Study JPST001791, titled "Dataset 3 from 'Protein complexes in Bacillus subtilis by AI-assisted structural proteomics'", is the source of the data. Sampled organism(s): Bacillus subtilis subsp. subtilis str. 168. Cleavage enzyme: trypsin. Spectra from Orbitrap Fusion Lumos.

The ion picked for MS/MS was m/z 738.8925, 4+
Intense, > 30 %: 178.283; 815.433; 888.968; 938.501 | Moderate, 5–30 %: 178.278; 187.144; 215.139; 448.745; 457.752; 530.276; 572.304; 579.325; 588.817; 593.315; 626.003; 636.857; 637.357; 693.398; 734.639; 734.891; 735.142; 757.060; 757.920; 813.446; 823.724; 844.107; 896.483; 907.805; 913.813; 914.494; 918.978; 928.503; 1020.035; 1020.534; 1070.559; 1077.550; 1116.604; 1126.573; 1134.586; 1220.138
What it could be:
#1 TLATQGIQTYVFDELRPTPELSFAVR, probability 99%
Calculated mass: 2951.5393 Da
Precursor error: +0.5 ppm
Intensity explained: 64%
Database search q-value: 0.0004
From protein: Phosphoglucomutase (pgcA, P18159)
Taxon: Bacillus subtilis
Observed mass: 2951.541 Da
Stretches of unproven order: T1-L2, A3-G6, P17-L21, S22-R26
Assignments:
579.33: y5
1116.60: y10
636.86: y11++
693.40: y12++
757.92: y13++
815.43: y14++
888.97: y15++
938.50: y16++
626.00: y16+++
1020.04: y17++
1070.56: y18++
1134.59: y19++
215.14: b2
572.30: b6
813.45: b8
914.49: b9
1077.55: b10
918.98: b16++
896.48: b9-H2O
187.14: a2
734.64: parent-NH3++++
637.36: y11++ M+1
734.89: parent-NH3++++ M+1
735.14: parent-NH3++++ M+2
1020.53: y17++ M+1